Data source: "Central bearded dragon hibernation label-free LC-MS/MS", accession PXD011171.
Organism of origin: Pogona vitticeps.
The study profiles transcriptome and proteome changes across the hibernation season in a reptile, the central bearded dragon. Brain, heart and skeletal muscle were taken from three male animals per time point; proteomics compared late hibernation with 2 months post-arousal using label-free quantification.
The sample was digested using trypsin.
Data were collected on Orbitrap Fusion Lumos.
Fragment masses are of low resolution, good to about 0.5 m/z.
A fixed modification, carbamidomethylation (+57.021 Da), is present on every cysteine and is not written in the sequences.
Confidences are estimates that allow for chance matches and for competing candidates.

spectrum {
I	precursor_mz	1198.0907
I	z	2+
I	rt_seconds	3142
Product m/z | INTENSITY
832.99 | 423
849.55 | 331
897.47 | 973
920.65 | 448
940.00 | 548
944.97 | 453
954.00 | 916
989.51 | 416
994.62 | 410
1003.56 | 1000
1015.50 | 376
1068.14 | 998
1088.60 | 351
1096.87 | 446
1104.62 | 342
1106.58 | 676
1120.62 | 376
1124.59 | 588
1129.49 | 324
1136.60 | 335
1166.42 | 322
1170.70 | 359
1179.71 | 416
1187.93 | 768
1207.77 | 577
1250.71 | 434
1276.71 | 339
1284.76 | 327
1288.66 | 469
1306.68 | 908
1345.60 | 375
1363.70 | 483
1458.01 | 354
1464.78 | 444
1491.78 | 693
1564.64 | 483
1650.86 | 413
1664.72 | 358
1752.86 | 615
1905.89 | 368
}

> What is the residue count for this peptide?
22 amino acid residues.

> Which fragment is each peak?
849.55 is b7; 920.65 is b8; 1068.14 is b20(2+); 1088.60 is b10-H2O; 1106.58 is b10; 1207.77 is b11; 1288.66 is b12-H2O; 1306.68 is b12; 1363.70 is b13; 1664.72 is b16

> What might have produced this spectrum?
VKAVYCKAGETVGEGDELVELE
Confidence: 99%
Close rivals: none in contention

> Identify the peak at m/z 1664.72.
The m/z 1664.72 peak is b16, meaning the first 16 residues (VKAVYCKAGETVGEGD), charge 1+.